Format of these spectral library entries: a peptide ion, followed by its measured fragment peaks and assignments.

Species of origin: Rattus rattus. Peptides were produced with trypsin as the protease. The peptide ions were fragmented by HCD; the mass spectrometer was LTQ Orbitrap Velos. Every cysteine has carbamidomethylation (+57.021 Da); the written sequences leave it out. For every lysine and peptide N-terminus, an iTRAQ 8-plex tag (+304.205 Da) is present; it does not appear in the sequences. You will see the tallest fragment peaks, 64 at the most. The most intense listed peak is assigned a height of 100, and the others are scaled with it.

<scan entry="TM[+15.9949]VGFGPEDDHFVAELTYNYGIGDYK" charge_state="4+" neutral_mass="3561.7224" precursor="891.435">
<mass_to_charge>110.0712 136.0757 141.0938 143.1017 143.1175 145.1078 147.1093 171.1134 201.1841 203.1833 205.1906 219.1944 221.1942 223.2014 237.1233 250.1180 278.1132 286.1396 305.2082 335.1372 396.1574 406.2572 429.0884 445.1200 451.3151 553.2908 588.3589 614.3779 645.3839 652.3589 707.8496 709.3847 721.8423 729.4036 739.8428 744.8421 753.8447 759.9048 781.3771 785.4196 786.4263 795.3786 813.3834 827.3779 844.9109 856.4467 862.9196 876.9103 880.4307 880.9340 882.9752 899.5103 912.4300 944.9584 945.9462 956.5348 976.9523 1033.4987 1043.0172 1075.0090 1075.5117 1223.0748 1305.6221 1369.6205</mass_to_charge>
<i>14 100 4 4 8 5 3 3 16 9 4 12 7 3 8 8 18 3 5 4 4 7 5 37 29 9 3 41 4 6 5 7 14 10 12 4 31 4 3 3 55 10 9 22 8 7 4 21 4 6 3 4 17 9 4 20 27 5 6 14 24 4 4 5</i>
<annotation>"Imm-H" "Imm-Y" "" "" "int(VA-CO)" "" "" "int(VA)" "" "" "" "" "" "" "" "int(YN-CO)" "int(YN)" "int(IGD)" "intact tag" "int(NYG)" "" "b1+" "" "" "y1+" "b2+" "b3-CH4SO+" "y2+" "b4-CH4SO+" "b3+" "" "b4+" "" "y3+" "" "b11-H2O++" "b11++" "" "" "" "y4+" "" "" "b12++" "" "b5+" "" "b13++" "" "" "" "y5+" "b14++" "" "" "y6+" "b15++" "b16++" "" "b17-H2O++" "b17-H2O++ M+1" "" "b10-CH4SO+" "b10+"</annotation>
</scan>
How sure: near certain